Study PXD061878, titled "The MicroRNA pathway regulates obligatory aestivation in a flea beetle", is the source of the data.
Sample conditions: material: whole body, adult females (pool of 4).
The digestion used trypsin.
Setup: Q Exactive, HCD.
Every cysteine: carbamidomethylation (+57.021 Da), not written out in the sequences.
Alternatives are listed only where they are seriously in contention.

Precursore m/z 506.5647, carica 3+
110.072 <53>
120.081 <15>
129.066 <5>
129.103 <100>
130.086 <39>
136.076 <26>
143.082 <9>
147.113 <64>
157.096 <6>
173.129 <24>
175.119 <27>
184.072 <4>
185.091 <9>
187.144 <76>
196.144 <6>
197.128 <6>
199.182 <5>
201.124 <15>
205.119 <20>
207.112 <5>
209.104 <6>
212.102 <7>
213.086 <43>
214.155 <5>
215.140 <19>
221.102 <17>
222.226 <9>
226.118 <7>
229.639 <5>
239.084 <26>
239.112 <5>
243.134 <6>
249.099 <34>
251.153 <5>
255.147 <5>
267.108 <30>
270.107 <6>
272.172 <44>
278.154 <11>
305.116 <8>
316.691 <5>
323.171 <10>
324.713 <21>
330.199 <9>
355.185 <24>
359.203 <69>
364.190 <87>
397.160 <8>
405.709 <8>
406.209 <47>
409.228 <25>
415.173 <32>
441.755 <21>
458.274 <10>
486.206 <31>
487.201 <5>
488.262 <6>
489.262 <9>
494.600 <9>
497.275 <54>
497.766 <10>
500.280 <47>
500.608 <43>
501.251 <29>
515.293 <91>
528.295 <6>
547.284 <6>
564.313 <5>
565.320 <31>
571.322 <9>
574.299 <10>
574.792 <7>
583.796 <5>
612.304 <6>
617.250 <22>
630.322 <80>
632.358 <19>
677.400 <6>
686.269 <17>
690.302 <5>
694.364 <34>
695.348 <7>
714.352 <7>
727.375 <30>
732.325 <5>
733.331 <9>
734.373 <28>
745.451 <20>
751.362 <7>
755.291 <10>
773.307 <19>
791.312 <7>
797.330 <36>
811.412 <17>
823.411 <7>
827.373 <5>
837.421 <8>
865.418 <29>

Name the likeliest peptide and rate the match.
NYHAMSSPDGVSPR
Est. probability: 99%

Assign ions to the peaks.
{"110.072": "imm(H)", "136.076": "imm(Y)", "175.119": "y1", "229.639": "y4^2+", "255.147": "y2-NH3", "270.107": "int PDG", "272.172": "y2", "355.185": "y7-H2O^2+", "359.203": "y3", "364.190": "y7^2+", "397.160": "b3-H2O", "415.173": "b3", "458.274": "y4", "486.206": "b4", "515.293": "y5", "612.304": "y6-H2O", "617.250": "b5", "630.322": "y6", "686.269": "b6-H2O", "727.375": "y7", "773.307": "b7-H2O", "791.312": "b7"}